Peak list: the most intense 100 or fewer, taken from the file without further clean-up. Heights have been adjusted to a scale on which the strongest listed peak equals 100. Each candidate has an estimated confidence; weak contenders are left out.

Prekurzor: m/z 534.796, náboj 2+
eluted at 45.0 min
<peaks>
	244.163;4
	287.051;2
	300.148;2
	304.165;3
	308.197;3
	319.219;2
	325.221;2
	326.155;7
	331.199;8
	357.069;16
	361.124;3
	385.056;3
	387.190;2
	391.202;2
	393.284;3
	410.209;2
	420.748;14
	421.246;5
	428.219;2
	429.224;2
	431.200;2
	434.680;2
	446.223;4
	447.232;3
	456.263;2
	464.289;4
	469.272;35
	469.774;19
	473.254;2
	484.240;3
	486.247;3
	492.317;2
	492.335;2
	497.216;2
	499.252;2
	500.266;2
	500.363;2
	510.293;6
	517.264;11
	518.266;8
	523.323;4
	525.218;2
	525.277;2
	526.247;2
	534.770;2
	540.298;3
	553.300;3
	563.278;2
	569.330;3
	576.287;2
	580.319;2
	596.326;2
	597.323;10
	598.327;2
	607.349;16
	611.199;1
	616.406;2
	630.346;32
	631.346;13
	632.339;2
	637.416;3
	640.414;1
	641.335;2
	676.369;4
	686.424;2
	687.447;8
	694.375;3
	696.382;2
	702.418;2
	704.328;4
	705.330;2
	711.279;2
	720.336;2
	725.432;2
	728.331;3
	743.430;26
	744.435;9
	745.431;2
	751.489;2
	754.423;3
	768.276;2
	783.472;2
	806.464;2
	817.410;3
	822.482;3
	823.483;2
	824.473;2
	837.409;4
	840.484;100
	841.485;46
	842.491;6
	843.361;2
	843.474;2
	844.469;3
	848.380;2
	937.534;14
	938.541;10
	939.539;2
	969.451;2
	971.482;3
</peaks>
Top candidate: MPPLIADSPK (prob. 0.99)
Calculated mass: 1067.5685 Da
Backbone bonds with an ion: 8 of 9
Species: Homo sapiens
Neutral mass: 1067.577 Da
Residues whose order the peaks leave open: P9-K10
Assigned peaks:
244.163	y2
331.199	y3
446.223	y4
517.264	y5
630.346	y6
743.430	y7
840.484	y8
420.748	y8++
937.534	y9
469.272	y9++
326.155	b3
428.219	y4-H2O
499.252	y5-H2O
725.432	y7-H2O
822.482	y8-H2O
308.197	int(PPL)
387.190	int(IADS)
492.317	int(PPLIA)
510.293	int(PLIAD)
597.323	int(PLIADS)
607.349	int(PPLIAD)
421.246	y8++ 13C
469.774	y9++ 13C
598.327	int(PLIADS) 13C
631.346	y6 13C
744.435	y7 13C
745.431	y7 13C2
823.483	y8-H2O 13C
841.485	y8 13C
842.491	y8 13C2
938.541	y9 13C
939.539	y9 13C2

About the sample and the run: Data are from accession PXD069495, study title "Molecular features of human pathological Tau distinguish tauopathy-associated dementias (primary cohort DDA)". Organism of origin: Homo sapiens. Recorded for this sample: material: cerebral cortex; clinical group: chronic traumatic encephalopathy; extract: sarkosyl-insoluble fraction. The enzyme used for digestion was trypsin. The experiment used timsTOF Pro as its mass spectrometer.